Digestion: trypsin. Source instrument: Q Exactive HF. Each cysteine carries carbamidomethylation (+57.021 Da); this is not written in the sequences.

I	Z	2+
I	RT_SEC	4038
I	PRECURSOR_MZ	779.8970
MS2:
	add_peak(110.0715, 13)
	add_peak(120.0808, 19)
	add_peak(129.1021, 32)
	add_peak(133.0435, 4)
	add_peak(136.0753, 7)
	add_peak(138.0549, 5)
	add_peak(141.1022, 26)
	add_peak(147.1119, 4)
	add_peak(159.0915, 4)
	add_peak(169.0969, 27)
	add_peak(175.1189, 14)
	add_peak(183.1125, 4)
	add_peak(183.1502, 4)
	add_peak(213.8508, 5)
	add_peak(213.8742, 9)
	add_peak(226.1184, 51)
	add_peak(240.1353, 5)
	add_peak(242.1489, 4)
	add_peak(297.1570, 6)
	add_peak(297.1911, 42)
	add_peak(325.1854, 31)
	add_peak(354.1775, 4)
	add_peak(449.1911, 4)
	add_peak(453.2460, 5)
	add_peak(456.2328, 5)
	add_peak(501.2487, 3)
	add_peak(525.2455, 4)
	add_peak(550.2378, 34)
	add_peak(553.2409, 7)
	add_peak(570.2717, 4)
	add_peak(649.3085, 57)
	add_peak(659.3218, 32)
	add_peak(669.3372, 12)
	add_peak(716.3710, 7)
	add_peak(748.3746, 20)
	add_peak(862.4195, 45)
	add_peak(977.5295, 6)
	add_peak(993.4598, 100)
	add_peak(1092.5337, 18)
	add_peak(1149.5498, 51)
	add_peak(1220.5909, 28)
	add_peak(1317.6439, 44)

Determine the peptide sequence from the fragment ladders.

The neutral mass is 1557.779 Da for the 2+ precursor at m/z 779.8970.

Stepping through the y ions from the C-terminus, beginning from water plus a proton (19.018):
y1 175.1189: +156.1011 = R
y3 449.1911: +274.0722 = a gap consistent with C(+57.02) + N
y4 550.2378: +101.0467 = T
y5 649.3085: +99.0707 = V
y6 748.3746: +99.0661 = V
y7 862.4195: +114.0449 = N
y8 993.4598: +131.0403 = M
y9 1092.5337: +99.0739 = V
y10 1149.5498: +57.0161 = G
y11 1220.5909: +71.0411 = A
y12 1317.6439: +97.0530 = P
The last y ion falls 241.14 short of MH+, which corresponds to a gap consistent with L/I + Q

What the steps support is [241.14]PAGVMNVVT[274.0722]R; they leave the rest open.

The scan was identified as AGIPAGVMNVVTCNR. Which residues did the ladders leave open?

241.14 = AGI (calculated 241.143)
274.0722 = C(cam)N (calculated 274.074)
Peptide mass: 1557.776 Da (calculated).

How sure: 99%
Assigned peaks:
y1	175.1189
y3	449.1911
y4	550.2378
y5	649.3085
y6	748.3746
y7	862.4195
y8	993.4598
y9	1092.5337
y10	1149.5498
y11	1220.5909
y12	1317.6439
y12(2+)	659.3218
b3	242.1489
PA-CO internal	141.1022
PA internal	169.0969
PAG internal	226.1184
PAGV internal	325.1854
PAGVMN internal	570.2717
immonium C(cam)	133.0435